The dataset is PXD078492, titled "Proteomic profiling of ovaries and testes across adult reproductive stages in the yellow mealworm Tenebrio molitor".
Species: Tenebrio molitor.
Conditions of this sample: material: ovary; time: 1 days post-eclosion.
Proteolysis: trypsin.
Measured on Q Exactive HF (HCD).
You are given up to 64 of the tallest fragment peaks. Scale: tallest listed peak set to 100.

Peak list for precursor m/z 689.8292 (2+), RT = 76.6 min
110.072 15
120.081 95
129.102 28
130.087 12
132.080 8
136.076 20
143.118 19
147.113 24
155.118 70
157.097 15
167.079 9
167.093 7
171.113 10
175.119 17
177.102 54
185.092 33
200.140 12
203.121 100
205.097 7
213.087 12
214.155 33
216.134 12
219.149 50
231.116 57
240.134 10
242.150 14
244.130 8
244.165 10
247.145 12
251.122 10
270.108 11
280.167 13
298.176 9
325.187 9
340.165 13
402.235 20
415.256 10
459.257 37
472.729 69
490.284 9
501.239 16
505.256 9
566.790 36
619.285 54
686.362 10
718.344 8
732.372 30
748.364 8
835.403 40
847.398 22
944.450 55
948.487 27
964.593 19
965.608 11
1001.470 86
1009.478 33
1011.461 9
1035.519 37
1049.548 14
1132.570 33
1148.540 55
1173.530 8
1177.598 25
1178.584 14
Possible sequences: {"VMFGPDIC(cam)GPGTK": "99%"}
Modified residues: carbamidomethylation on C8
Calculated mass: 1377.6421 Da
Mass error: +1.3 ppm
Matched intensity: 53%
Bond coverage: 9 of 12
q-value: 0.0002
Protein match: Vesicle-fusing ATPase (GEV33_010984, A0A8J6HBT9)
Organism: Tenebrio molitor
Stretches of unproven order: V1-M2, P10-T12
Assignments: 147.113 [y1 +K] | 402.235 [y4 +PGT] | 459.257 [y5 +G] | 619.285 [y6 +C(cam)] | 732.372 [y7 +I] | 847.398 [y8 +D] | 944.450 [y9 +P] | 472.729 [y9++] | 1001.470 [y10 +G] | 501.239 [y10++] | 1148.540 [y11 +F] | 231.116 [b2 +VM] | 129.102 [y1-H2O] | 130.087 [y1-NH3] | 203.121 [a2] | 177.102 [int. FG-CO] | 185.092 [int. PD-CO] | 205.097 [int. FG] | 213.087 [int. PD] | 270.108 [int. GPD] | 120.081 [F immonium]
Probably mixed in: FVPSISEETLEK (2+), giving 247.145 [b2] | 490.284 [y4] | 835.403 [y7] | 948.487 [y8] | 1035.519 [y9] | 1132.570 [y10]